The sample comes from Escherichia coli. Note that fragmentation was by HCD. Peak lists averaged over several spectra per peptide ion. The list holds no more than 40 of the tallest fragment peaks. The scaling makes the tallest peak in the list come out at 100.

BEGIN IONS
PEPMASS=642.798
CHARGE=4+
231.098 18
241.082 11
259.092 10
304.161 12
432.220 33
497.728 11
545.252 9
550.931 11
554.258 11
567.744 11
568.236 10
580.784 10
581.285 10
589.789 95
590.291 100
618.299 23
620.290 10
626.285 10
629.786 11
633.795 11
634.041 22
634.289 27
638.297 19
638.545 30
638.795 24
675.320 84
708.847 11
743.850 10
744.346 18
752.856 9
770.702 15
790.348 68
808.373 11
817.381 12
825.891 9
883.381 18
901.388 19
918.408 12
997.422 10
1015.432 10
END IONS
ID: EELEREN(+0.98)NHLKEQQN(+0.98)GWQER (70%) or EELERENN(+0.98)HLKEQQN(+0.98)GWQER (30%)
From protein: Cell division protein ZapB (zapB, P0AF36)
Peaks accounted for (top candidate): {"675.320": "y5", "790.348": "y6", "432.220": "y3", "638.545": "precursor-NH3++++", "638.795": "precursor-NH3++++ isotope", "618.299": "y4", "901.388": "b7", "638.297": "precursor-H2O++++", "231.098": "a2", "883.381": "b7-H2O", "770.702": "y18+++", "817.381": "b13-NH3++", "304.161": "y2", "918.408": "y7", "241.082": "b2-H2O", "708.847": "y11++", "567.744": "b9-H2O++", "550.931": "b13+++", "259.092": "b2", "1015.432": "b8", "997.422": "b8-H2O", "568.236": "b9-NH3++", "825.891": "b13++", "752.856": "b12-H2O++"}